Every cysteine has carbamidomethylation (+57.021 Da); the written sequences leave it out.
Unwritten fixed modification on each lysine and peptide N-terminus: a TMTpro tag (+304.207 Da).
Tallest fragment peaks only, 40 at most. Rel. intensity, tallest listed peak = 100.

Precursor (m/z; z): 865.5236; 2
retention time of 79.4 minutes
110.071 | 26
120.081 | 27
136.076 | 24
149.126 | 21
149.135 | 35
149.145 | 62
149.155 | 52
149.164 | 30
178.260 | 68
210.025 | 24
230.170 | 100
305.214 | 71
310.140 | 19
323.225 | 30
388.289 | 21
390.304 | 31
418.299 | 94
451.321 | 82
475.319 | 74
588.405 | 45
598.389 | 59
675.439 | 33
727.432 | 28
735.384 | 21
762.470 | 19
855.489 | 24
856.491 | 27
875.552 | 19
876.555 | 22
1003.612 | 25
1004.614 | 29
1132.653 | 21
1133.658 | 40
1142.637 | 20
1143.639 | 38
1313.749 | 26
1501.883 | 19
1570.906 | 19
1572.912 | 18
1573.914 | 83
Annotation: 451.321: y(1) +K | 598.389: y(2) +F | 727.432: y(3) +E | 855.489: y(4) +Q | 1142.637: y(7) +SSL | 418.299: b(1) +L | 475.319: b(2) +G | 588.405: b(3) +I | 675.439: b(4) +S | 762.470: b(5) +S | 875.552: b(6) +L | 1003.612: b(7) +Q | 1132.653: b(8) +E | 390.304: a(1) | 120.081: imm. F | 305.214: whole tag | 1004.614: b(7) iso1
First choice: LGISSLQEFK
Match probability: 99%
Formula: C67[13C]14H134N14[15N]4O22 | Monoisotopic mass: 1729.0271 Da | Precursor error: +3.2 ppm | Cleavages seen: 9 of 9 | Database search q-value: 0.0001 | Source protein: Tumor protein D52 (Tpd52, Q62393) | Protein positions: 110-119 | Taxon: Mus musculus

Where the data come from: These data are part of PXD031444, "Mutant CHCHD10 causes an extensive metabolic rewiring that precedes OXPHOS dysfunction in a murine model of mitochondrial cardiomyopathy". The sample is from Mus musculus. Conditions of this sample: material: heart. Digestion enzyme: trypsin. MS/MS on Orbitrap Fusion Lumos, fragmentation by HCD.